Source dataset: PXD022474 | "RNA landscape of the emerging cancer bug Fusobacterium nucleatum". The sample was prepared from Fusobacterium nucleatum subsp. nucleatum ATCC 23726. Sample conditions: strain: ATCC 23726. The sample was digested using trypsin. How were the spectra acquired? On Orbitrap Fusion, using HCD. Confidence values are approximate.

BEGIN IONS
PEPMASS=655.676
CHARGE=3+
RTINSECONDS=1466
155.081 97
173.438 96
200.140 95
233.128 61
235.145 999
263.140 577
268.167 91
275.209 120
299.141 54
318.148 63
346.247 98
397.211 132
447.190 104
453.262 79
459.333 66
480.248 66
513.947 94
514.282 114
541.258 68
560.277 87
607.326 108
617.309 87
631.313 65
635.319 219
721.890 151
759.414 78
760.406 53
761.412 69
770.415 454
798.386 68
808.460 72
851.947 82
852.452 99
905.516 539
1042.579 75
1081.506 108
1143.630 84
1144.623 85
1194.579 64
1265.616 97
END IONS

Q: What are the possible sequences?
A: VYYPGLETHPGYEIAKK
Match probability: 99%

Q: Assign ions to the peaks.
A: {"int(PG)": 155.08, "int(AK)": 200.14, "a2": 235.15, "b2": 263.14, "int(PGL)": 268.17, "y2": 275.21, "int(YPG)": 318.15, "y3": 346.25, "int(PGLE)": 397.21, "int(PGYE)": 447.19, "y8++": 453.26, "y4": 459.33, "y14+++": 513.95, "y14+++ 13C": 514.28, "int(PGYEI)": 560.28, "int(PGYEIA)": 631.31, "int(PGLETH)": 635.32, "y13++": 721.89, "y14-H2O++": 761.41, "y14++": 770.42, "y7": 808.46, "y15++": 851.95, "y15++ 13C": 852.45, "y8": 905.52, "y9": 1042.58, "y10": 1143.63}